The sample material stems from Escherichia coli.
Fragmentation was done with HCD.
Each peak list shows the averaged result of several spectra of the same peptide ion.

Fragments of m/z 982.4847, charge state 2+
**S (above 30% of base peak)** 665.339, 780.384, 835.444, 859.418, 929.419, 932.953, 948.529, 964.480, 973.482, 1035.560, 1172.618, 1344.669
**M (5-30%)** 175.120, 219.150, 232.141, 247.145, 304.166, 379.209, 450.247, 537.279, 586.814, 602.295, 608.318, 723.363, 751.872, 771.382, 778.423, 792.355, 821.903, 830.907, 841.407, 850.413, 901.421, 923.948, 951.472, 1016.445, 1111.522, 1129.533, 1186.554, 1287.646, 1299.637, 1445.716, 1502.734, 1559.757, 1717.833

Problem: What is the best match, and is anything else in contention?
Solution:
1. VFGTGGTGDHSLGLGASAFGR (near certain)

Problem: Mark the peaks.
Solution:
973.482,prec-H2O^2
859.418,y19^2
835.444,y9
1035.560,y11
665.339,y7
1172.618,y12
932.953,y20^2
948.529,y10
780.384,y17^2
929.419,b10
1344.669,y14
537.279,y5
830.907,y18^2
232.141,y2
219.150,a2
850.413,y19-H2O^2
175.120,y1
1129.533,b12
1559.757,y17
1016.445,b11
1299.637,b14
778.423,y8
751.872,y16^2
379.209,y3
1502.734,y16
247.145,b2
1287.646,y13
723.363,y15^2
450.247,y4
1445.716,y15
1717.833,y19
923.948,y20-H2O^2
608.318,y6
1111.522,b12-H2O
304.166,b3
792.355,b9
1186.554,b13
901.421,a10
586.814,y12^2
771.382,y17-H2O^2
602.295,b7-H2O
821.903,y18-H2O^2

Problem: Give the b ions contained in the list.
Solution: b2, b3, b9, b10, b11, b12, b13 and b14.

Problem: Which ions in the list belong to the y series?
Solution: y1, y2, y3, y4, y5, y6, y7, y8, y9, y10, y11, y12, y13, y14, y15, y16, y17, y18, y19 and y20.

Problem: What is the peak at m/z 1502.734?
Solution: m/z 1502.734 is identified as y16, representing the last 16 residues (GTGDHSLGLGASAFGR), charge 1+.